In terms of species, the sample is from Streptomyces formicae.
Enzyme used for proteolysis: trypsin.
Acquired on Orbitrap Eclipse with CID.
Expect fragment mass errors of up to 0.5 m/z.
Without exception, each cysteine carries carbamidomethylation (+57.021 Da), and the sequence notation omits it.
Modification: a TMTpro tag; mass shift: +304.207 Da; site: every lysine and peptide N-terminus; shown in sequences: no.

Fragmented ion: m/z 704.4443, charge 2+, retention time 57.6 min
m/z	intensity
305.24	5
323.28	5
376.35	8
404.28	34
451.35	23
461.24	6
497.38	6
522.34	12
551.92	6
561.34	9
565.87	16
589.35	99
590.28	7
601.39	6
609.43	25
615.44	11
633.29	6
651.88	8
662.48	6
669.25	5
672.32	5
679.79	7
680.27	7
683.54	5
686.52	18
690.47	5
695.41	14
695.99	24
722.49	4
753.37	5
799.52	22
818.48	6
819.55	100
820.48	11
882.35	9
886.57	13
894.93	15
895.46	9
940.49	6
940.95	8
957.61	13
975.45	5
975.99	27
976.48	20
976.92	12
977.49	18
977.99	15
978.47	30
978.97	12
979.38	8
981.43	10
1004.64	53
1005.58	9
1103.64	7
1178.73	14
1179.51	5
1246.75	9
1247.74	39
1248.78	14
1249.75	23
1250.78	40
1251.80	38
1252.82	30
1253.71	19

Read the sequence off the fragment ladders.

The precursor at m/z 704.4443, charge 2+, has a neutral mass of 1406.874 Da.

Beginning at water plus a proton (19.018), read the y ions from the C-terminus:
y1 451.35: +432.33 = K(+304.21)
y2 522.34: +70.99 = A
y3 609.43: +87.09 = S
y4 722.49: +113.06 = L/I
y5 819.55: +97.06 = P
y7 1004.64: +185.09 = a gap that could be A + N, or G + Q
How far from the last y ion to MH+? 403.24 = V with the terminal +304.21

b series | from N-terminus | start H+ (1.007):
b1 404.28: +403.27 = V with the terminal +304.21
b2 461.24: +56.96 = G
b3 589.35: +128.11 = Q
b4 686.52: +97.17 = P
b5 799.52: +113.00 = L/I
b6 886.57: +87.05 = S
b7 957.61: +71.04 = A
Final b -> MH+ less water: 432.26 = K(+304.21)

Matched peptide: VGQPLSAK. Calculated mass: 1406.874 Da. Caveat: nothing in these steps tells L from I.

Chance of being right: 99%
Interpreted peaks:
- y1 +K, 451.35
- y2 +A, 522.34
- y3 +S, 609.43
- y4 +L, 722.49
- y5 +P, 819.55
- y7 +GQ, 1004.64
- b1 +V, 404.28
- b2 +G, 461.24
- b3 +Q, 589.35
- b4 +P, 686.52
- b5 +L, 799.52
- b6 +S, 886.57
- b7 +A, 957.61
- b7-NH3, 940.49
- a1, 376.35
- a3, 561.34
- precursor-H2O(2+), 695.41
- b3 isotope, 590.28
- y5 isotope, 820.48
- y7 isotope, 1005.58